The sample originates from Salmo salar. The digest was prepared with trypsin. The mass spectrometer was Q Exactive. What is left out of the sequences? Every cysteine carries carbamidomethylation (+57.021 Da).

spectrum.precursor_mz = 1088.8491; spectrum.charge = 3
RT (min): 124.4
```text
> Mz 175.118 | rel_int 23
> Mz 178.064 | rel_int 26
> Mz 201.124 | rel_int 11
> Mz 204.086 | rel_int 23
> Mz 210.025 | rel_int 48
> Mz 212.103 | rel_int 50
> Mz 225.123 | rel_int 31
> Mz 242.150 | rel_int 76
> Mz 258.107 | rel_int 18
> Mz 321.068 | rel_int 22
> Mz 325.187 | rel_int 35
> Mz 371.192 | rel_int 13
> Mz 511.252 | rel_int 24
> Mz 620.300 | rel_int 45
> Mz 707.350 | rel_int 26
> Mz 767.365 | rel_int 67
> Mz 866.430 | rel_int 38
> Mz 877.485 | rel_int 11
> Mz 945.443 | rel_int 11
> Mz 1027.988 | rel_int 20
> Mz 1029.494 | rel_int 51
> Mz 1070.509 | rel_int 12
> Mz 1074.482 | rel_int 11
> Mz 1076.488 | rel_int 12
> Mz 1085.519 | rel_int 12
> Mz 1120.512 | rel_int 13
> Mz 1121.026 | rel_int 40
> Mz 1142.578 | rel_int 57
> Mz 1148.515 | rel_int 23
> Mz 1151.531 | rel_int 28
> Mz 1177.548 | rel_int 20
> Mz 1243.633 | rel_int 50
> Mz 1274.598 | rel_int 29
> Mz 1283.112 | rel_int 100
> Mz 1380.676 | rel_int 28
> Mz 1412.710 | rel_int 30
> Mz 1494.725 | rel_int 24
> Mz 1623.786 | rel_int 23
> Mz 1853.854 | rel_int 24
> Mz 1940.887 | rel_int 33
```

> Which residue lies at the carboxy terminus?
Residue: arginine (R).

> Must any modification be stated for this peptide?
No, none to report.

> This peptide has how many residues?
It has 29 residues.

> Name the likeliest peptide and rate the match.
{"LQEGDSAPNIADLSTEENHTLYVFGWMAR": "99%"}

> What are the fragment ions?
175.118 is y1+, 620.300 is y5+, 767.365 is y6+, 866.430 is y7+, 1029.494 is y8+, 1142.578 is y9+, 1243.633 is y10+, 1380.676 is y11+, 1494.725 is y12+, 1623.786 is y13+, 1853.854 is y15+, 1940.887 is y16+, 1120.512 is y19++, 242.150 is b2+, 371.192 is b3+, 1076.488 is y18-NH3++, 225.123 is b2-NH3+, 201.124 is int. LS, 212.103 is int. PN, 258.107 is int. QE, 325.187 is int. PNI, 511.252 is int. PNIAD

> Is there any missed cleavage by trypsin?
No missed sites.

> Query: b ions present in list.
b2 and b3.

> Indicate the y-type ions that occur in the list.
y1, y5, y6, y7, y8, y9, y10, y11, y12, y13, y15, y16 and y19.